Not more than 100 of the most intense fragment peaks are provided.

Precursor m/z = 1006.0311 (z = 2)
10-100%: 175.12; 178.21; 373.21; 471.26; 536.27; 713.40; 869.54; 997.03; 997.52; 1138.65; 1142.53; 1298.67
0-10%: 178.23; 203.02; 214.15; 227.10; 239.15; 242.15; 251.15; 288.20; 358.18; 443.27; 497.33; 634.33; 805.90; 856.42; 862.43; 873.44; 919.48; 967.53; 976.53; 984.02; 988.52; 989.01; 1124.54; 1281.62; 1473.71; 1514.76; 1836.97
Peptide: QLVRTDC[Carbamidomethyl]PGDALFHLLR [secure, 99%]
Modified residues: carbamidomethylation on C7; Error: +0.4 ppm; Explained intensity: 68%; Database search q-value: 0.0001; Measured neutral mass: 2010.048 Da; Residues the ladder does not order: Q1-L2, V3-R4, T5-D6, P8-D10, A11-F13
Fragment matches: {"prec-NH3^2": 997.52, "y7": 869.54, "prec-H2O^2": 997.03, "b6": 713.40, "b10": 1142.53, "y11": 1298.67, "y1": 175.12, "y10": 1138.65, "b13": 1473.71, "y13": 1514.76, "b15^2": 862.43, "b14^2": 805.90, "b2": 242.15, "b16": 1836.97, "b7": 873.44, "y11-NH3": 1281.62, "y8-NH3": 967.53, "a2": 214.15, "b4": 497.33, "y2": 288.20}

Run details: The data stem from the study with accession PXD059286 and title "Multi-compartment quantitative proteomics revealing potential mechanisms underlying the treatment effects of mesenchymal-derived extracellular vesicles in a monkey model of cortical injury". Sample source (organism): Macaca mulatta. Recorded for this sample: material: depleted plasma; health: cortical injury of primary motor cortex; time: 14 days after injury (before second infusion). The peptides come from proteins digested with trypsin. The measurements used Orbitrap Fusion Lumos as the mass spectrometer and HCD for fragmentation.